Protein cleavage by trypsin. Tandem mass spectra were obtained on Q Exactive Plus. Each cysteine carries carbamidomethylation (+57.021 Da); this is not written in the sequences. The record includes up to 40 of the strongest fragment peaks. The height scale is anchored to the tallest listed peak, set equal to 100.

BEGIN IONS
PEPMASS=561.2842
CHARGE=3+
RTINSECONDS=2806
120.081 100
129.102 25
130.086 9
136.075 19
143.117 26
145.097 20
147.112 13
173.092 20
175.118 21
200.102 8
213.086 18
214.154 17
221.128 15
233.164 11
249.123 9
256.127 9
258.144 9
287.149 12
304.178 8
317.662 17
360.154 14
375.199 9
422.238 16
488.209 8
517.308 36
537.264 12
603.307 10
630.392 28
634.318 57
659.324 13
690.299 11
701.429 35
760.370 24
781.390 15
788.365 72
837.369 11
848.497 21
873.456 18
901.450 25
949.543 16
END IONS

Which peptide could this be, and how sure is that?
FRPSGGGELFPDFQK (prob. 0.99)

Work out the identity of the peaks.
imm F: 120.081
b(8)+: 788.365
y(5)+: 634.318
b(9)+: 901.450
y(1)-H2O+: 129.102
a(8)+: 760.370
internal PD: 213.086
a(9)+: 873.456
y(5)++: 317.662
y(3)+: 422.238
y(6)+: 781.390
internal FPD: 360.154
b(7)+: 659.324
y(1)+: 147.112
y(4)+: 537.264
b(2)-NH3+: 287.149
y(2)-NH3+: 258.144
y(1)-NH3+: 130.086
internal PDFQ: 488.209
b(2)+: 304.178
Probably co-isolated: TATFAIGTLAR (2+, m/z 561.32): b(2)+ 173.092, y(1)+ 175.118, y(5)+ 517.308, y(6)+ 630.392, y(7)+ 701.429, y(8)+ 848.497, y(9)+ 949.543